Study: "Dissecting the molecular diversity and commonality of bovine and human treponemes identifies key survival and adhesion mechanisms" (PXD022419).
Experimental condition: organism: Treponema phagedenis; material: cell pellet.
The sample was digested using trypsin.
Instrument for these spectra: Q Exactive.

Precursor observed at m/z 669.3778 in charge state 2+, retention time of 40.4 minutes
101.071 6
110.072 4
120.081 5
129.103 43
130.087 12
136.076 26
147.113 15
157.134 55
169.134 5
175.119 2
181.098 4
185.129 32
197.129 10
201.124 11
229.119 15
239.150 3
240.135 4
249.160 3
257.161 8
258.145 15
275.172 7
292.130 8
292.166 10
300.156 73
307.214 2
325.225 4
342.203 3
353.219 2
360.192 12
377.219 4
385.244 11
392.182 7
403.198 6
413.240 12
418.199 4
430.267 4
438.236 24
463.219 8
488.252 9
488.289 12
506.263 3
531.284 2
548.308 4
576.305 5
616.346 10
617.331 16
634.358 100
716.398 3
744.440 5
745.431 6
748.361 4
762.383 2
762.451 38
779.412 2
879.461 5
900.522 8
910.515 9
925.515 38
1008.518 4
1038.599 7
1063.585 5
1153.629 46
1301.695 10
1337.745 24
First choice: ALDLYKPVYQK, probability 99%
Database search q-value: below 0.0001
Observed mass: 1336.741 Da
Residues whose order the peaks leave open: A1-L2, P7-V8
Ions assigned:
ion	m/z
immonium Q	101.071
y1-H2O	129.103
y1-NH3	130.087
immonium Y	136.076
y1	147.113
a2	157.134
PV-CO internal	169.134
b2	185.129
PV internal	197.129
LD-CO internal	201.124
LD internal	229.119
y2-H2O	257.161
y2-NH3	258.145
y2	275.172
YQ internal	292.130
YK internal	292.166
b3	300.156
KPV internal	325.225
LDL internal	342.203
PVY internal	360.192
a4	385.244
DLY internal	392.182
b4	413.240
y3	438.236
PVYQ internal	488.252
YKPV internal	488.289
a5	548.308
b5	576.305
y5-NH3	617.331
y5	634.358
y6-NH3	745.431
y6	762.451
b8	900.522
y7	925.515
y8	1038.599
b9	1063.585
y9	1153.629
p	1337.745